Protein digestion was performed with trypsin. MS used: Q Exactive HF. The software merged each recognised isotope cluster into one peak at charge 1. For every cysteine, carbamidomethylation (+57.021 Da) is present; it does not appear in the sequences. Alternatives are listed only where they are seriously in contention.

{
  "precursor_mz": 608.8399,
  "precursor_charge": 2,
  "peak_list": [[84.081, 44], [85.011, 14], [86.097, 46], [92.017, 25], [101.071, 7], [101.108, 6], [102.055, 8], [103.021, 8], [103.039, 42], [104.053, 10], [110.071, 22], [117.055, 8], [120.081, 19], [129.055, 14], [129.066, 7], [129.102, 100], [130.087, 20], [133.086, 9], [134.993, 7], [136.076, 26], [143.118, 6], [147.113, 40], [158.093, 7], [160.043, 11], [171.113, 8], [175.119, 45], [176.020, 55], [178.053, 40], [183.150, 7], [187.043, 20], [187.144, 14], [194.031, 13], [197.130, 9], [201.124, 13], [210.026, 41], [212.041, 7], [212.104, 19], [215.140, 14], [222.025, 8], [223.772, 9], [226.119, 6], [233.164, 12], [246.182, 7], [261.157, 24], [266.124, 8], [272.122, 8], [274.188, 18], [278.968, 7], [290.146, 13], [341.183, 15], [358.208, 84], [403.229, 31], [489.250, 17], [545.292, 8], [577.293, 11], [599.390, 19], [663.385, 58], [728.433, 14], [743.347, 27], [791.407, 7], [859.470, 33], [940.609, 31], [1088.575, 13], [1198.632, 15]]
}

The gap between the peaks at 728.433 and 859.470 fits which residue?
The two peaks differ by 131.037; this matches methionine (M), residue mass 131.040.

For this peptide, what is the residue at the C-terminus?
Lysine [K].

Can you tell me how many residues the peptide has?
It has 11 residues.

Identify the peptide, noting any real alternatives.
KGQSTLLMPNK
Estimated confidence: 99%

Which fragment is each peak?
129.102: y1-H2O
358.208: y3
86.097: imm(L/I)
84.081: imm(K-NH3)
147.113: y1
859.470: b8
261.157: y2
130.087: y1-NH3
489.250: y4
341.183: y3-NH3
728.433: b7
1088.575: y10
104.053: imm(M)
101.071: imm(Q)
101.108: a1

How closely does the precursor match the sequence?
Taking 608.8395 as the calculated m/z, the error equals +0.6 ppm.